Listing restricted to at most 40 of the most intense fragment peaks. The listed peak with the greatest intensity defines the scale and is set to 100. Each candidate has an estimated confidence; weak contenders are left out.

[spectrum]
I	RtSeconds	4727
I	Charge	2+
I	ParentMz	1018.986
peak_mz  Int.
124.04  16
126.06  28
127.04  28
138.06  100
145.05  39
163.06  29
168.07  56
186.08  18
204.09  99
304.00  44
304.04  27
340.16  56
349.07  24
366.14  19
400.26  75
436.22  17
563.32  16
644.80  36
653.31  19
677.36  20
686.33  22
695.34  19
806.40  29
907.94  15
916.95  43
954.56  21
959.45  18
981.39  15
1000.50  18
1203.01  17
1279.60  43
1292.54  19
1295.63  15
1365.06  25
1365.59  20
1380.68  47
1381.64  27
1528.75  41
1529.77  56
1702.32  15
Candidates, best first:
1. GM[+15.9949]PGGQITGSSEIENYPGVK - 90%
Modified residues: oxidation on M2
Formula: C86H137N23O32S
Calculated mass: 2035.9521 Da
Bonds covered: 7 of 19
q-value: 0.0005
Precursor neutral mass: 2035.957 Da
Residues the ladder does not order: G1-M2, P3-I7, G9-I13, P17-K20
Peak assignments: 400.26: y4 | 563.32: y5 | 677.36: y6 | 806.40: y7 | 1279.60: y12 | 1380.68: y13 | 916.95: y18 2+ | 907.94: y18-H2O 2+ | 340.16: int(PGGQ)

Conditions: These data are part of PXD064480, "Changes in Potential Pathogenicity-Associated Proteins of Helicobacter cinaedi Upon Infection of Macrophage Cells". The material is from Helicobacter cinaedi CCUG 18818 = ATCC BAA-847. Conditions of this sample: strain: ATCC BAA-847. Digestion protease: trypsin. The instrument in this experiment was Q Exactive HF.